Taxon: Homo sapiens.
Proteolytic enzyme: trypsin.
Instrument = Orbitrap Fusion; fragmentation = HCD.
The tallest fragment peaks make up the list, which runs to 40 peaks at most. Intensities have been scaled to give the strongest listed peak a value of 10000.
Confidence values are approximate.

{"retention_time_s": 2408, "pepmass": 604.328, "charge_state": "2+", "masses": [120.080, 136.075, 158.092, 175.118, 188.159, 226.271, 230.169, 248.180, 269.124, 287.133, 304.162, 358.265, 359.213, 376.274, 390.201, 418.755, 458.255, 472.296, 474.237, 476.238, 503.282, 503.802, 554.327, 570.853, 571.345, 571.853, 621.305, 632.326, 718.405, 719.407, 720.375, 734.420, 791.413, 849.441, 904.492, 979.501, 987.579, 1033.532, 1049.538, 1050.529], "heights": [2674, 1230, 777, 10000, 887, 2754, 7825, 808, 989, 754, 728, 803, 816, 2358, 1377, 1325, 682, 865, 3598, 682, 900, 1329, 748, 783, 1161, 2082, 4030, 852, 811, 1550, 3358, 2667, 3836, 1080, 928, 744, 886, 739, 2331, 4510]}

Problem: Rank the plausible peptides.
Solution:
1) (+229.16)-EDFVALER - confident, 99%

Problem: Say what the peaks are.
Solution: 175.118: y1, 304.162: y2, 734.420: y6, 849.441: y7, 359.213: b1, 474.237: b2, 621.305: b3, 720.375: b4, 791.413: b5, 904.492: b6, 1033.532: b7, 158.092: y1-NH3, 287.133: y2-NH3, 120.080: imm(F), 230.169: whole tag

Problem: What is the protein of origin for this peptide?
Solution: Ribonuclease H1 (RNASEH1, O60930), residues 242 to 249.

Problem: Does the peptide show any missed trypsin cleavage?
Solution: It has none.

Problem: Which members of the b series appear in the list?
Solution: b1, b2, b3, b4, b5, b6 and b7.